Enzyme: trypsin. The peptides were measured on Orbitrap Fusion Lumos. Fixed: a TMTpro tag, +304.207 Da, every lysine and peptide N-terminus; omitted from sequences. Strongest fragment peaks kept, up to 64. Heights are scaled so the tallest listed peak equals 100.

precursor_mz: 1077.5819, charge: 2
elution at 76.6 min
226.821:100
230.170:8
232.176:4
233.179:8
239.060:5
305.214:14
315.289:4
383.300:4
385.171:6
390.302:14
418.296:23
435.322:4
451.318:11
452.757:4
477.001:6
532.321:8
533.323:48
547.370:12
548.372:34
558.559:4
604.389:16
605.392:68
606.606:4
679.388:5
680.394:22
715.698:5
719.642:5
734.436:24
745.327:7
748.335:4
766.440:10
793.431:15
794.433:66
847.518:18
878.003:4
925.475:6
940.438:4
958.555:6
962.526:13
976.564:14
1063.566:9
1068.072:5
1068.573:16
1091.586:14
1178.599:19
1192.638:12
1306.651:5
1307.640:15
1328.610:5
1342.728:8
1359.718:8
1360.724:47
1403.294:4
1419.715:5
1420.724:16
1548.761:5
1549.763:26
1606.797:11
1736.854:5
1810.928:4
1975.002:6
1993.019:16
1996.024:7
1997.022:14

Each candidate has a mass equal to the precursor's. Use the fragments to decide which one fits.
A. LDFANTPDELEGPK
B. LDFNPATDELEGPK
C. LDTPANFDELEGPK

B fits best. The number of matched b and y ions is 17 for A, 21 for B and 16 for C.

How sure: 99%
Fragment matches:
tag ion: 305.21
int. PATD: 385.17
a1: 390.30
b1: 418.30
y1: 451.32
b2: 533.32
y2: 548.37
y3: 605.39
b3: 680.39
y4: 734.44
a4: 766.44
b4: 794.43
y5: 847.52
y6-H2O: 958.56
b6: 962.53
y6: 976.56
b7: 1063.57
prec-H2O++: 1068.57
y7: 1091.59
b8: 1178.60
y8: 1192.64
b9: 1307.64
y10: 1360.72
b10: 1420.72
b11: 1549.76
b12: 1606.80
y13: 1736.85